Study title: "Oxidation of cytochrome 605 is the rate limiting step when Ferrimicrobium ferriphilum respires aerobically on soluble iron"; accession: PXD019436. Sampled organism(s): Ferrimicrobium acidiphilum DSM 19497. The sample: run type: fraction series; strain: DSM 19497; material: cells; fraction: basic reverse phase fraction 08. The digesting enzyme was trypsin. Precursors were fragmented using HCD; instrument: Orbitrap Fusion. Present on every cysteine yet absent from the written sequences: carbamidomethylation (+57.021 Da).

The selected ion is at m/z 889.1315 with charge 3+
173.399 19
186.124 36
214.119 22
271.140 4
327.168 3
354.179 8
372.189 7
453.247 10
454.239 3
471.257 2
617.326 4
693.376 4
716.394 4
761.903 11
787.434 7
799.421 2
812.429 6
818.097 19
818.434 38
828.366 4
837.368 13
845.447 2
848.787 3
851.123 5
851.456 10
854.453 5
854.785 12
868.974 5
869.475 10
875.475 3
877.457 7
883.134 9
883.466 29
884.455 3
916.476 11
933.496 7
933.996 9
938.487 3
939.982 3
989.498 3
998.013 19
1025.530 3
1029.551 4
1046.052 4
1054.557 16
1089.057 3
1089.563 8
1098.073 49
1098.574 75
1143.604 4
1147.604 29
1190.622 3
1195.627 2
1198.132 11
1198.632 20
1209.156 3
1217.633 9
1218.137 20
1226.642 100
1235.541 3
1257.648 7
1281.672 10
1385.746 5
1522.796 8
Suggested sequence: NVGTVSLEETIHKNNLEAVEEIAR
Match probability: 99%
Could also be: n/a
Molecular formula: C113H189N33O41 | Calculated mass: 2664.3719 Da | Share of listed intensity explained: 85% | Species: Ferrimicrobium acidiphilum | Observed mass: 2664.373 Da | Residues the ladder does not order: T10-I11, E21-R24
Fragment annotation: 1226.642 (y22^2+), 1098.574 (y19^2+ iso1), 1098.073 (y19^2+), 818.434 (y22^3+ iso1), 186.124 (a2), 883.466 (precursor-NH3^3+), 1147.604 (y20^2+), 214.119 (b2), 1198.632 (y21^2+ iso1), 1218.137 (y22-NH3^2+), 818.097 (y22^3+), 998.013 (y17^2+), 1054.557 (y18^2+), 1198.132 (y21^2+), 916.476 (y8), 761.903 (b14^2+), 851.456 (y23^3+ iso1), 453.247 (b5-H2O), 883.134 (precursor-H2O^3+), 1217.633 (y22-H2O^2+), 933.996 (y16^2+ iso1), 1522.796 (b14), 354.179 (b4-H2O), 1089.563 (b20^2+), 372.189 (b4), 787.434 (y7), 933.496 (y16^2+), 1257.648 (y11), 851.123 (y23^3+), 868.974 (y15^2+), 1385.746 (y12), 1143.604 (b11), 1029.551 (y9), 693.376 (y12^2+), 617.326 (y5), 271.140 (b3), 716.394 (y6), 1046.052 (y18-NH3^2+), 989.498 (y17-NH3^2+), 1089.057 (y19-H2O^2+), 875.475 (b16^2+), 939.982 (b17^2+), 471.257 (b5)